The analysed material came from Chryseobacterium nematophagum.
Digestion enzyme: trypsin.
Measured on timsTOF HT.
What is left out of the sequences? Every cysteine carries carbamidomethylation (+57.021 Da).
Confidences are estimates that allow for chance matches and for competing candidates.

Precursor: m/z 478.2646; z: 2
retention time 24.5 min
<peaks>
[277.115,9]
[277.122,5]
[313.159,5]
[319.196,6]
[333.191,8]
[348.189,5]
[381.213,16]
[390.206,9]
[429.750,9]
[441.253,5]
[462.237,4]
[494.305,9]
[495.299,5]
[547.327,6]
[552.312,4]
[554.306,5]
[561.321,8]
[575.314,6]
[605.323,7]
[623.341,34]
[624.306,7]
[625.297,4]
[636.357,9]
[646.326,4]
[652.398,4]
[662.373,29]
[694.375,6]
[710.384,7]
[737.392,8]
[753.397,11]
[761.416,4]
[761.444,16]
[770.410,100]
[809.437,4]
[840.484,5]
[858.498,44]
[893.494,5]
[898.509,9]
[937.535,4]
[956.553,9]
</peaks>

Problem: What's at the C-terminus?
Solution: Lysine (K)

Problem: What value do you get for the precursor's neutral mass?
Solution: With 1.00728 as the proton mass, (m/z − 1.00728) × 2 = 954.515 Da.

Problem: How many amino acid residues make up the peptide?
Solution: It has 8 residues.

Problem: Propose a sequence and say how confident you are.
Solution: GKFEIYAK
Match confidence: confident, 99%

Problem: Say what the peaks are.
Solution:
mz,ion
333.191,b(3)
381.213,y(3)
390.206,int. FEI
462.237,b(4)
494.305,y(4)
547.327,a(5)
575.314,b(5)
605.323,y(5)-H2O
623.341,y(5)
770.410,y(6)
898.509,y(7)